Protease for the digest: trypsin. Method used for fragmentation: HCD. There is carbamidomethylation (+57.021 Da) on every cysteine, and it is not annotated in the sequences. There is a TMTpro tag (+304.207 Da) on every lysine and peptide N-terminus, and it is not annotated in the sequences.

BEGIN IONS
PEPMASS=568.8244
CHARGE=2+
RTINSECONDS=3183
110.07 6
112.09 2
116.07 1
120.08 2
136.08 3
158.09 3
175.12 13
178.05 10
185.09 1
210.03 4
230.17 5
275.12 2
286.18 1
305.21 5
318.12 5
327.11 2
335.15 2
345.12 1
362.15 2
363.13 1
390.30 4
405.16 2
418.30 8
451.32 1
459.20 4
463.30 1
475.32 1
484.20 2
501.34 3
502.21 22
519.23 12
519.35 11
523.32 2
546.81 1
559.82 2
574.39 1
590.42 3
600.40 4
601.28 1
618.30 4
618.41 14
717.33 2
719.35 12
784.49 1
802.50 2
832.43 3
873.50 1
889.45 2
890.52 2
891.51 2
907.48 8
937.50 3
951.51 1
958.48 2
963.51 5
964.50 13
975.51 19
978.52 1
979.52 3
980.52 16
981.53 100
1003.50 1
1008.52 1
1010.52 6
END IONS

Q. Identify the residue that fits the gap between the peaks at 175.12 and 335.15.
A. Observed difference: 160.03. Matching residue: cysteine (C) with carbamidomethylation. Residue mass: 160.03.

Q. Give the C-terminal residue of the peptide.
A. Arginine (R).

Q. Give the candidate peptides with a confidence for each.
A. {"ITVPSCR": 0.99}

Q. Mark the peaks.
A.
112.09 → immonium R-NH3
158.09 → y1-NH3
175.12 → y1
305.21 → whole tag
318.12 → y2-NH3
327.11 → int. PSC-H2O
335.15 → y2
345.12 → int. PSC
390.30 → a1
405.16 → y3-NH3
418.30 → b1
501.34 → b2-H2O
502.21 → y4-NH3
519.23 → y4
519.35 → b2
559.82 → parent-H2O++
590.42 → a3
600.40 → b3-H2O
601.28 → y5-NH3
618.30 → y5
618.41 → b3
719.35 → y6
784.49 → b5-H2O
802.50 → b5

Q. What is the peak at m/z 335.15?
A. Assignment for m/z 335.15: y2, i.e. the last 2 residues (CR), charge 1+.

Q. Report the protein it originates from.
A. Leucine-rich repeat serine/threonine-protein kinase 2 (Lrrk2, Q5S006, Mus musculus), residues 1765 to 1771.

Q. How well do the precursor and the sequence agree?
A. The theoretical value, m/z 568.8245, yields a relative error of -0.2 ppm.